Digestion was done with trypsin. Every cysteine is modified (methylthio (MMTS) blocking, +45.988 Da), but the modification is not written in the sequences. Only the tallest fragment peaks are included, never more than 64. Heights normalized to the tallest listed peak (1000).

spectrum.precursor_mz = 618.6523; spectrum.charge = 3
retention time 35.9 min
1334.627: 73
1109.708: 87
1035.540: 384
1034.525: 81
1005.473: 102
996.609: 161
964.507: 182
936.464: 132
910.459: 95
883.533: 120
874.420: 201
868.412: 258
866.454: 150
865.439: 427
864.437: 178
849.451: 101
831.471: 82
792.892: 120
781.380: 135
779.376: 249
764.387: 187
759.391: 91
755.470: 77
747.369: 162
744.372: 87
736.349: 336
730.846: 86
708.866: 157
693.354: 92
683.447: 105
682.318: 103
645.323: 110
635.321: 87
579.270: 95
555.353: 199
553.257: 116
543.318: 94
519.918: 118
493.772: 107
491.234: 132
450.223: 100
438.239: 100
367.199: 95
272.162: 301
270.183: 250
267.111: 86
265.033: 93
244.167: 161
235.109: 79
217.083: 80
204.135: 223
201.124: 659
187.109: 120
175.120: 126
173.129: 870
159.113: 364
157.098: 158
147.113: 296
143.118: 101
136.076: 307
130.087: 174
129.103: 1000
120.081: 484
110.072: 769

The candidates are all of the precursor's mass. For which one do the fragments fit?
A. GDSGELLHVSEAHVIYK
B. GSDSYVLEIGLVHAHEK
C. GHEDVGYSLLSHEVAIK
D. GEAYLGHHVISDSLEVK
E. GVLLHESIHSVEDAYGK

E, GVLLHESIHSVEDAYGK.

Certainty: 99%
Annotation: 110.072 is Imm-H, 129.103 is a2, 130.087 is y1-NH3, 136.076 is Imm-Y, 147.113 is y1, 157.098 is b2, 187.109 is y2-NH3, 204.135 is y2, 270.183 is b3, 367.199 is y3, 438.239 is y4, 493.772 is b9++, 553.257 is y5, 682.318 is y6, 708.866 is b13++, 736.349 is y13++, 744.372 is b14++, 781.380 is y7, 792.892 is y14++, 831.471 is b8-H2O, 868.412 is y8, 1005.473 is y9, 1334.627 is y12